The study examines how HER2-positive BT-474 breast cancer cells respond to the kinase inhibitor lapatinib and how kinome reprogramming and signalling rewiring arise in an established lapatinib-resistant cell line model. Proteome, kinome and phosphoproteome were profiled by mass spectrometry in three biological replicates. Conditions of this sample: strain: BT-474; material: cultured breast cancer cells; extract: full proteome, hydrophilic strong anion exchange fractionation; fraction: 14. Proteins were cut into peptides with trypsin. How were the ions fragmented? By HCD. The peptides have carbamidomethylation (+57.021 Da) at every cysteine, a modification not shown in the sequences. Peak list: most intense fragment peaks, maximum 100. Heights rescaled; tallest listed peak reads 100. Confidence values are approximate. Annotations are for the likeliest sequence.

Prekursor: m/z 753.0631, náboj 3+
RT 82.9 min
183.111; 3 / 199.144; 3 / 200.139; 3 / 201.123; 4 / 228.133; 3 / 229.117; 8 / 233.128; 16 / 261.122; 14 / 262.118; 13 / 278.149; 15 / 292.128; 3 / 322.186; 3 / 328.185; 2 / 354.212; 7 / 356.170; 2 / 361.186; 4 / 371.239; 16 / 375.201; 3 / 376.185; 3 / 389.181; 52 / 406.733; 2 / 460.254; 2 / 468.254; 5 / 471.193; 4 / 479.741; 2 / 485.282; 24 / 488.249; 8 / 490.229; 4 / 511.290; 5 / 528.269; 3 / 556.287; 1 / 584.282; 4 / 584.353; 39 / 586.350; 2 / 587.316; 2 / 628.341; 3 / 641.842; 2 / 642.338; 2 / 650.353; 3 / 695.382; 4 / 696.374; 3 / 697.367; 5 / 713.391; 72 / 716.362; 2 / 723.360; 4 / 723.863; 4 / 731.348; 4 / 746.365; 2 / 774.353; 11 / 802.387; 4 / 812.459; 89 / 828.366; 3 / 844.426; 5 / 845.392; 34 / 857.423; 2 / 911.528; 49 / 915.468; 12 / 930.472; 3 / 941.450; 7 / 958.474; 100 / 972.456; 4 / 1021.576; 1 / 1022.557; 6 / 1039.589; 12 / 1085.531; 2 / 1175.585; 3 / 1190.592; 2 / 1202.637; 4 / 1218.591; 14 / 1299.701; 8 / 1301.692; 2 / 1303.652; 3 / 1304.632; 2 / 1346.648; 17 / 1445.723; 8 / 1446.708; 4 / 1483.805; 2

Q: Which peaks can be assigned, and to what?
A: 371.239 is y3 +PVR, 485.282 is y4 +N, 584.353 is y5 +V, 713.391 is y6 +E, 812.459 is y7 +V, 406.733 is y7²⁺, 911.528 is y8 +V, 1039.589 is y9 +Q, 1299.701 is y11 +PY, 650.353 is y11²⁺, 262.118 is b2 +(carb)-AF, 375.201 is b3 +L, 490.229 is b4 +D, 774.353 is b6 +FH, 845.392 is b7 +A, 958.474 is b8 +L, 479.741 is b8²⁺, 528.269 is b9²⁺ +P, 1218.591 is b10 +Y, 1346.648 is b11 +Q, 1445.723 is b12 +V, 723.360 is b12²⁺, 354.212 is y3-NH3, 468.254 is y4-NH3, 695.382 is y6-H2O, 1021.576 is y9-H2O, 1022.557 is y9-NH3, 511.290 is y9-H2O²⁺, 641.842 is y11-NH3²⁺, 1190.592 is a10, 199.144 is internal-VV, 200.139 is internal-QV-CO, 201.123 is internal-LD-CO, 228.133 is internal-QV, 229.117 is internal-LD, 233.128 is internal-PY-CO, 261.122 is internal-PY, 292.128 is internal-YQ, 322.186 is internal-HAL, 328.185 is internal-VVE, 356.170 is internal-FHA, 376.185 is internal-FLD, 389.181 is internal-PYQ, 488.249 is internal-PYQV, 587.316 is internal-PYQVV, 716.362 is internal-PYQVVE, 642.338 is y11-NH3²⁺ iso1, 723.863 is b12²⁺ iso1

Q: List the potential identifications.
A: (carb)-AFLDFHALPYQVVEVNPVR
Confidence in the match: confident

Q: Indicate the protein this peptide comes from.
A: Prostaglandin E synthase 2 (PTGES2, Q9H7Z7), residues 118 to 136.

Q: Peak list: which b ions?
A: b2, b3, b4, b6, b7, b8, b9, b10, b11 and b12.

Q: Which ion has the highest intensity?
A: m/z 958.474 is identified as b8, representing the first 8 residues (AFLDFHAL), charge 1+.

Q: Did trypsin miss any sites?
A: None were missed.